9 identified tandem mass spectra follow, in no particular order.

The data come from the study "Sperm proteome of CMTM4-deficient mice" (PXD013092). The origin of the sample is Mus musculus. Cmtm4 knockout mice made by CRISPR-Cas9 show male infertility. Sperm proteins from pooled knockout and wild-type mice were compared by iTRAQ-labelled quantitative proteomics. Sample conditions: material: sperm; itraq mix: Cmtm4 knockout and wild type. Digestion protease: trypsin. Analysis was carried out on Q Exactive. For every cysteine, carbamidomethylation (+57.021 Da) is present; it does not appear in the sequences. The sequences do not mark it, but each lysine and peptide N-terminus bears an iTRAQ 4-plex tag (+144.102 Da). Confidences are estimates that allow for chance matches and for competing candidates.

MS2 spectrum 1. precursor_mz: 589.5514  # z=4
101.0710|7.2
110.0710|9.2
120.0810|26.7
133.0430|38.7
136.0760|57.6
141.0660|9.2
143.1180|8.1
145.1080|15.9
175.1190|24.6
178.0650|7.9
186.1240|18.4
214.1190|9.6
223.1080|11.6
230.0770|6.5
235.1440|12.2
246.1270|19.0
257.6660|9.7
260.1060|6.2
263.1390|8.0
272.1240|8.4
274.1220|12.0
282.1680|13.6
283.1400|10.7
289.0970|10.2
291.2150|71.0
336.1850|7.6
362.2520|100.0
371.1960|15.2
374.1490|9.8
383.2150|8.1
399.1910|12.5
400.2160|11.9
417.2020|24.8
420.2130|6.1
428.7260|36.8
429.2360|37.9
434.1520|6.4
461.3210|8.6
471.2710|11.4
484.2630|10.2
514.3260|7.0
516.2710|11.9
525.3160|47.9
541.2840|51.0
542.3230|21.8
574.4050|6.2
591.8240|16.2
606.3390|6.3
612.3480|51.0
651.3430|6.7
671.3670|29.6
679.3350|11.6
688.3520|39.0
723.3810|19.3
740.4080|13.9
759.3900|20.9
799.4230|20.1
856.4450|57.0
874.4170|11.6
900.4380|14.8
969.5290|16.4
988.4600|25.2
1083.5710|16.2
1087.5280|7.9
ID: HFIEQGINVCLCQSYAK, probability 99%
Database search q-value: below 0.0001; Measured neutral mass: 2354.176 Da; Order not shown by the fragments: C10-L11
What each peak is: immonium Q (101.0710); immonium H (110.0710); immonium F (120.0810); immonium C(cam) (133.0430); immonium Y (136.0760); intact tag (145.1080); NV-CO internal (186.1240); NV internal (214.1190); CL-CO internal (246.1270); VC internal (260.1060); CL internal (274.1220); b1 (282.1680); CQ internal (289.0970); y1 (291.2150); b4 2+ (336.1850); y2 (362.2520); IEQ internal (371.1960); NVC internal (374.1490); b5 2+ (400.2160); b6-NH3 2+ (420.2130); b6 2+ (428.7260); b2 (429.2360); CLC internal (434.1520); a3 (514.3260); y3 (525.3160); b3 (542.3230); b9 2+ (591.8240); y4 (612.3480); b4 (671.3670); y5-NH3 (723.3810); y5 (740.4080); b5 (799.4230); b6 (856.4450); y6 (900.4380); b7 (969.5290); b15-H2O 2+ (988.4600); b8 (1083.5710)

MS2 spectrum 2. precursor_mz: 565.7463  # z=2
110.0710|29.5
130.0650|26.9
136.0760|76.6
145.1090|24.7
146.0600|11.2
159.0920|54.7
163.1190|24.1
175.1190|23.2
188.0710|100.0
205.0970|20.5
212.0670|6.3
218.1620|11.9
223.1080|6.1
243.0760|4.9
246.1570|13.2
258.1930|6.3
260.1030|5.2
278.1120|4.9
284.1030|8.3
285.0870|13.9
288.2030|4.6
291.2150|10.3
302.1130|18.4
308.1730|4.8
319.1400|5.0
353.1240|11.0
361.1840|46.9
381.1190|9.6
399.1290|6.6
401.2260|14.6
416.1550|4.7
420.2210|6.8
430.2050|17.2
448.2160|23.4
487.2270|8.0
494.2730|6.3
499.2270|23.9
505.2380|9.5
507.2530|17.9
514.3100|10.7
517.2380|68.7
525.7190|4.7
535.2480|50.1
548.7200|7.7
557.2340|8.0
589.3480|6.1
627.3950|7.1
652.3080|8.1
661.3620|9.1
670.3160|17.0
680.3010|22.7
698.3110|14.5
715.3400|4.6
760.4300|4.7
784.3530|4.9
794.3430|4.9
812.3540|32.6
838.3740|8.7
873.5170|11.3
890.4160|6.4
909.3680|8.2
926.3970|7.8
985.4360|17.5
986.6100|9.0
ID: TDSSYNNW, probability 99%
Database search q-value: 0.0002; Measured neutral mass: 1129.478 Da; Order not shown by the fragments: none
What each peak is: immonium Y (136.0760); intact tag (145.1090); immonium W (159.0920); y1 (205.0970); a1 (218.1620); b1 (246.1570); YN internal (278.1120); y2-NH3 (302.1130); y2 (319.1400); b2 (361.1840); y3-NH3 (416.1550); a3 (420.2210); b3-H2O (430.2050); b3 (448.2160); a4 (507.2530); b4-H2O (517.2380); b4 (535.2480); p-NH3 2+ (557.2340); a5 (670.3160); b5-H2O (680.3010); b5 (698.3110); b6-H2O (794.3430); b6 (812.3540); b7-NH3 (909.3680); b7 (926.3970)

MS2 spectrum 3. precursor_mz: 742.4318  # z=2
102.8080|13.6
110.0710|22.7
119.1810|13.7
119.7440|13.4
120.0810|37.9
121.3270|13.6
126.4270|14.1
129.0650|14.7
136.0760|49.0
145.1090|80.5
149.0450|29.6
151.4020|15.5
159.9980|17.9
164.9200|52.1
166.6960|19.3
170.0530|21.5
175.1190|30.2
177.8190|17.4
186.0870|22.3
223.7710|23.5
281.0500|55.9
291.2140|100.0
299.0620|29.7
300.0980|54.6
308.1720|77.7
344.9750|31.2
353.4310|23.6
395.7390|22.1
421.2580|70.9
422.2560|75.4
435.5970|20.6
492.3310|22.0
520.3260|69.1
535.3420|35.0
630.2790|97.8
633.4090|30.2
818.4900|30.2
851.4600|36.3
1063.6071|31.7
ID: YLVLANMLMK, probability 99%
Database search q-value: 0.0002; Measured neutral mass: 1482.849 Da; Order not shown by the fragments: A5-N6
What each peak is: immonium Y (136.0760); intact tag (145.1090); AN internal (186.0870); y1 (291.2140); b1 (308.1720); b2 (421.2580); y2 (422.2560); a3 (492.3310); b3 (520.3260); y3 (535.3420); b4 (633.4090); b6 (818.4900); y6 (851.4600); y8 (1063.6071)

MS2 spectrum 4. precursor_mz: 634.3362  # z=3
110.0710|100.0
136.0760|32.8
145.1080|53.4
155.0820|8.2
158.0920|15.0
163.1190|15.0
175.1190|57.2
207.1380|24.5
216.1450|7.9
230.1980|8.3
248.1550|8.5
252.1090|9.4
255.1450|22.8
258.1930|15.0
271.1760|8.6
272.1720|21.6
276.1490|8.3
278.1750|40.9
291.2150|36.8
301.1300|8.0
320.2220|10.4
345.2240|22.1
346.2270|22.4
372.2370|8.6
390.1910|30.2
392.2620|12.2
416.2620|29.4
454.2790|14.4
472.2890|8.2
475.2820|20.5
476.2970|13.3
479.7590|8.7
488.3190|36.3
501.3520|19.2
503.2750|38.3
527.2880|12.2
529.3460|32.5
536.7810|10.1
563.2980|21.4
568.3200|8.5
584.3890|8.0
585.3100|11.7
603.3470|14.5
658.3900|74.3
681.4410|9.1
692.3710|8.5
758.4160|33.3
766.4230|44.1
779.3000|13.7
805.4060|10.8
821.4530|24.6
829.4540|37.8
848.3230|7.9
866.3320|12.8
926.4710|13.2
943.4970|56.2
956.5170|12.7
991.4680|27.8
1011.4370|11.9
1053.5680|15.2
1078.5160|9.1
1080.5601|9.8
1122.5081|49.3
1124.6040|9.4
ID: ITGLEYHNAGTQTVPR, probability 99%
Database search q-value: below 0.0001; Measured neutral mass: 1899.987 Da; Order not shown by the fragments: T2-G3, G10-Q12, T13-V14
What each peak is: immonium H (110.0710); immonium Y (136.0760); intact tag (145.1080); y1-NH3 (158.0920); y1 (175.1190); a1 (230.1980); HN internal (252.1090); y2-NH3 (255.1450); b1 (258.1930); y2 (272.1720); YH internal (301.1300); b3 (416.2620); y4-H2O (454.2790); y4 (472.2890); b7 2+ (479.7590); a4 (501.3520); b4 (529.3460); b8 2+ (536.7810); b9-H2O 2+ (563.2980); b5 (658.3900); y7 (758.4160); b6 (821.4530); y8 (829.4540); y9-NH3 (926.4710); y9 (943.4970); y10 (1080.5601)

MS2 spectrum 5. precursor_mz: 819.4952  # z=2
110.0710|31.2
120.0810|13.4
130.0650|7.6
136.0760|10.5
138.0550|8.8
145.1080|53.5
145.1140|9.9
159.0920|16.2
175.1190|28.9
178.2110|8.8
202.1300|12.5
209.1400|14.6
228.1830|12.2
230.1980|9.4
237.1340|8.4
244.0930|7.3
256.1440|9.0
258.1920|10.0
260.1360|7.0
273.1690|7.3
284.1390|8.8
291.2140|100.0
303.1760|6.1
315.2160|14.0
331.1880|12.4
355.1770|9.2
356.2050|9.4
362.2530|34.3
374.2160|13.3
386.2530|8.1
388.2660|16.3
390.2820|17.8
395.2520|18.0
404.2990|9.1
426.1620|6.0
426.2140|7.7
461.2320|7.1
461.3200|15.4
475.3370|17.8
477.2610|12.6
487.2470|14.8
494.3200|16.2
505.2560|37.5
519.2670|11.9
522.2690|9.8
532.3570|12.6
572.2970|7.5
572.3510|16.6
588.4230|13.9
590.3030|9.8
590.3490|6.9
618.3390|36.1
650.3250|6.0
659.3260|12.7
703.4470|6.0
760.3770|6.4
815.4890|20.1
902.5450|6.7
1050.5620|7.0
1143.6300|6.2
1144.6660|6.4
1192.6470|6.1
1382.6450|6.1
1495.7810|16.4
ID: IHVLEAQDLIAK, probability 99%
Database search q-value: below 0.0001; Measured neutral mass: 1636.976 Da; Order not shown by the fragments: L4-E5, A6-Q7
What each peak is: immonium H (110.0710); intact tag (145.1080); a1 (230.1980); b1 (258.1920); y1 (291.2140); y2 (362.2530); b2 (395.2520); y3 (475.3370); b3 (494.3200); y4 (588.4230); y5 (703.4470); y7 (902.5450); b8 (1050.5620); y9 (1144.6660)

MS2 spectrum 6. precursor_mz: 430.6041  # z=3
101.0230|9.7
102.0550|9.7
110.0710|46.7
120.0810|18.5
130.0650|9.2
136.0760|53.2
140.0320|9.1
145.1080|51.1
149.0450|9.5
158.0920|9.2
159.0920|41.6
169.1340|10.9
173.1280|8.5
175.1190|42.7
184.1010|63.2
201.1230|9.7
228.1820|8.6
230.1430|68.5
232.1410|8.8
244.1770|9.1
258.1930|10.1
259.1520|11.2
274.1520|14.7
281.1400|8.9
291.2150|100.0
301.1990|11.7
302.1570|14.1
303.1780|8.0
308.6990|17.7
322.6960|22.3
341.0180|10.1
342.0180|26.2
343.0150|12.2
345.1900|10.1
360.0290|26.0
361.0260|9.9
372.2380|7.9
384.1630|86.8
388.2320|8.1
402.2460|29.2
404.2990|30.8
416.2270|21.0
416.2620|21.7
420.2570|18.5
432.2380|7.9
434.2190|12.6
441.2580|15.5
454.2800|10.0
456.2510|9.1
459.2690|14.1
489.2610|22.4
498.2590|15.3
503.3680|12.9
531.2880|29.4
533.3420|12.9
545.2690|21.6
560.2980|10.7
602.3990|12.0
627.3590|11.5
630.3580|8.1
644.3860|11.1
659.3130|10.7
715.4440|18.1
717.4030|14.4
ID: TRLEILEK, probability 99%
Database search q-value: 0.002; Measured neutral mass: 1288.790 Da; Order not shown by the fragments: T1-E4
What each peak is: immonium E (102.0550); intact tag (145.1080); y1 (291.2150); b4 2+ (322.6960); y2-H2O (402.2460); y2 (420.2570); y3 (533.3420); b4-NH3 (627.3590); b4 (644.3860)

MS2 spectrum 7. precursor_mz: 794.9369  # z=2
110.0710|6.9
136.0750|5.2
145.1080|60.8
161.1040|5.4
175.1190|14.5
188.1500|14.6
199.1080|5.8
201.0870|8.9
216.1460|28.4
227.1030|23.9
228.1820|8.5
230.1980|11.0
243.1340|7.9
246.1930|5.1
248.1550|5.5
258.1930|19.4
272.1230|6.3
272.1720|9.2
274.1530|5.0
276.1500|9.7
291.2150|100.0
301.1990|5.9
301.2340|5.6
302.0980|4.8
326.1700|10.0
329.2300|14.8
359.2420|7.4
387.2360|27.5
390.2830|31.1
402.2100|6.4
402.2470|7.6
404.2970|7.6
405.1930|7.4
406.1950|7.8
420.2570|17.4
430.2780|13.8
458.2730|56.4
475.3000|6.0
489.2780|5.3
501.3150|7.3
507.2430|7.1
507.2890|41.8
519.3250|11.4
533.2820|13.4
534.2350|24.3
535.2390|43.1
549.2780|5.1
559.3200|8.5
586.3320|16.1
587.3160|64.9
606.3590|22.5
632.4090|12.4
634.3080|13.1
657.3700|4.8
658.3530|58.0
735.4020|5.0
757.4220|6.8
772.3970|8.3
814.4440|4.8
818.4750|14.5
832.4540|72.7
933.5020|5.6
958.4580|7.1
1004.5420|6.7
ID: LEAEAVPEVSEK, probability 99%
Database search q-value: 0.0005; Measured neutral mass: 1587.859 Da; Order not shown by the fragments: none
What each peak is: intact tag (145.1080); PE-CO internal (199.1080); EA internal (201.0870); PE internal (227.1030); a1 (230.1980); b1 (258.1930); AEA internal (272.1230); y1 (291.2150); VPE internal (326.1700); a2 (359.2420); b2 (387.2360); y2-H2O (402.2470); y2 (420.2570); a3 (430.2780); b3 (458.2730); y3-H2O (489.2780); y3 (507.2890); a4 (559.3200); b4 (587.3160); y4 (606.3590); b5 (658.3530); y5 (735.4020); b6 (757.4220); y6-H2O (814.4440); y6 (832.4540)

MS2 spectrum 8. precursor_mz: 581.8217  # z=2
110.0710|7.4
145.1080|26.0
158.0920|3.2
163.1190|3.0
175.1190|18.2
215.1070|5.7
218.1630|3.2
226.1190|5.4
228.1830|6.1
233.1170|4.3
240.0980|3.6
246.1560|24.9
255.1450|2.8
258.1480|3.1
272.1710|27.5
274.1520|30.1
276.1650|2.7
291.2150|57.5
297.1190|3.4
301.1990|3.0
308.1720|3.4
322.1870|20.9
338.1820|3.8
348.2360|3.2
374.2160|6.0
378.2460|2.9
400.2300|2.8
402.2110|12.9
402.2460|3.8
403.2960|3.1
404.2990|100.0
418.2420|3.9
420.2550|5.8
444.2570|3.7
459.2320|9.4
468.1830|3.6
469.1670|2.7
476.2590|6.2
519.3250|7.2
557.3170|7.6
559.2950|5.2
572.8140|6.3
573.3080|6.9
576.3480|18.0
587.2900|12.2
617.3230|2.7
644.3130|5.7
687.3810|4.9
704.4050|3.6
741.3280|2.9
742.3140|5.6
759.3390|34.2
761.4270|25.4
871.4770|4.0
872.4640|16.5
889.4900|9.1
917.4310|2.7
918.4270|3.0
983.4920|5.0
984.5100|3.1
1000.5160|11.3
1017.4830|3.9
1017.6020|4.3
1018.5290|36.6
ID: EQGQGDLK, probability 90%
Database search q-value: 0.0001; Measured neutral mass: 1161.629 Da; Order not shown by the fragments: none
What each peak is: intact tag (145.1080); a1 (246.1560); b1 (274.1520); y1 (291.2150); a2 (374.2160); b2 (402.2110); y2 (404.2990); b3 (459.2320); y3 (519.3250); a4 (559.2950); p-H2O 2+ (572.8140); p-NH3 2+ (573.3080); y4 (576.3480); b4 (587.2900); b5 (644.3130); y5-NH3 (687.3810); y5 (704.4050); b6-H2O (741.3280); b6-NH3 (742.3140); b6 (759.3390); y6 (761.4270); y7-H2O (871.4770); y7-NH3 (872.4640); y7 (889.4900)

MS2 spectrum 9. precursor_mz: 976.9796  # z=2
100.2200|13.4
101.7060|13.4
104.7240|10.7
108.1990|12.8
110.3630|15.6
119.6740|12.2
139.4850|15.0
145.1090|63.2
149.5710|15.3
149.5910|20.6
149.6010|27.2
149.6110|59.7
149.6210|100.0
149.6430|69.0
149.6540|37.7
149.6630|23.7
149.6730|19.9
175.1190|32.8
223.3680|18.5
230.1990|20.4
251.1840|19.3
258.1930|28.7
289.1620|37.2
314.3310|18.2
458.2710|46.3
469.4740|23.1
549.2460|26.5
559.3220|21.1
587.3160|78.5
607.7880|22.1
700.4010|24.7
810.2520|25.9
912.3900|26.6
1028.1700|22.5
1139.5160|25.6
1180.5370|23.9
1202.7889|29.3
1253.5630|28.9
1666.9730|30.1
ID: IAEEINNIAYEMENR, probability 99%
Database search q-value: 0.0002; Measured neutral mass: 1951.945 Da; Order not shown by the fragments: A2-E3, N7-I8, A9-E11, M12-E13
What each peak is: intact tag (145.1090); y1 (175.1190); a1 (230.1990); b1 (258.1930); y2 (289.1620); b3 (458.2710); y4 (549.2460); a4 (559.3220); b4 (587.3160); b5 (700.4010); y7 (912.3900); y9 (1139.5160); y10 (1253.5630)